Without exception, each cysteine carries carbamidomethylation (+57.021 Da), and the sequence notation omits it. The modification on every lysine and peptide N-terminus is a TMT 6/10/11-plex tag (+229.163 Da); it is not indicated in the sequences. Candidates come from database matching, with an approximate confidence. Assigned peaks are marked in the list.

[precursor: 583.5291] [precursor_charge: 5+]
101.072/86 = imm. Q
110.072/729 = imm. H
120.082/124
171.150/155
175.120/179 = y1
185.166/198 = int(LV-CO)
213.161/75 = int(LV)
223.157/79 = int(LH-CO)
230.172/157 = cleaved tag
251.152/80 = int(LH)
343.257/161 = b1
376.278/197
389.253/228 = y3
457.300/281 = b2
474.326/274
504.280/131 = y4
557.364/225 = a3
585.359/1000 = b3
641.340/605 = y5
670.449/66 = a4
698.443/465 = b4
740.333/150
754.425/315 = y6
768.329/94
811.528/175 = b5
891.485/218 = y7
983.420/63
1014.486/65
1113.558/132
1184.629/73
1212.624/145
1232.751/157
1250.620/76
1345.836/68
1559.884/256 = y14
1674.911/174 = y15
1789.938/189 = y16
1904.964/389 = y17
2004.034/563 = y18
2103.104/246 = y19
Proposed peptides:
* INQLLVVDDDGRLTGALHIHDLTR 0.99
Modified residues: only the fixed ones
Mass error: +1.9 ppm
Explained intensity: 80%
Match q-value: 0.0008
Precursor neutral mass: 2912.609 Da

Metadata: Biological source: Cupriavidus necator H16. Experimental condition: strain: H16; material: cells. Digestion: trypsin. The instrument used was Q Exactive. Fragments with a clear isotope pattern were recalculated as singly charged ions.